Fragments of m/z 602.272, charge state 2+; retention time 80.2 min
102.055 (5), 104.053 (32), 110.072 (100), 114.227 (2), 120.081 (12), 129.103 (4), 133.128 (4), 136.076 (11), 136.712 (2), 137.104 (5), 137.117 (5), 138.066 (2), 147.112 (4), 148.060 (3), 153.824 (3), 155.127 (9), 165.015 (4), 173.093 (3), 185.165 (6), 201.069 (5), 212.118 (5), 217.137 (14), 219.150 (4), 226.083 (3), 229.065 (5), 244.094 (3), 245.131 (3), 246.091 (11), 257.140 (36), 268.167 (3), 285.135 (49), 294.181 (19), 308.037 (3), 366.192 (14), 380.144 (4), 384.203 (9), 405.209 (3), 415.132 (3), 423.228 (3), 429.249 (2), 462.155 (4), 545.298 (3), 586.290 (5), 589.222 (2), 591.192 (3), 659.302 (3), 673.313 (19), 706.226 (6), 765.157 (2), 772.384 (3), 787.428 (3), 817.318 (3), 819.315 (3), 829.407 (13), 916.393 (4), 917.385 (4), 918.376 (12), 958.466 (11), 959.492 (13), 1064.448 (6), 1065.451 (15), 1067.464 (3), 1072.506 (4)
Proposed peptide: MNEGVSYEFK, 99%
PTMs: none | Theoretical neutral mass: 1202.5278 Da | Intensity explained: 31% | Bonds covered: 9 of 9 | Protein: Signal-induced proliferation-associated 1-like protein 1 (SIPA1L1, O43166) | Protein's organism: Homo sapiens | Neutral mass: 1202.529 Da | Order not fixed by the main ion series: none
Fragment assignments: imm E at 102.06; imm M at 104.05; imm F at 120.08; y1-H2O at 129.10; imm Y at 136.08; y1 at 147.11; b2-NH3 at 229.07; b2 at 246.09; y2 at 294.18; internal-SYE at 380.14; y3-H2O at 405.21; b4-NH3 at 415.13; y3 at 423.23; y4 at 586.29; y5 at 673.31; y6 at 772.38; y7 at 829.41; y8 at 958.47; y9 at 1072.51

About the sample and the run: The sample was obtained from Homo sapiens. Experimental condition: material: cultured cells; method: SILAC triplex (light, medium, heavy), Q Exactive HCD DDA; mixed cell types: embryonic stem cells, embryonic stem cell-derived MSC, bone marrow-derived MSC; extract: chromatin-bound protein fraction; fraction: 2. Protein cleavage by trypsin. Fragmented by HCD.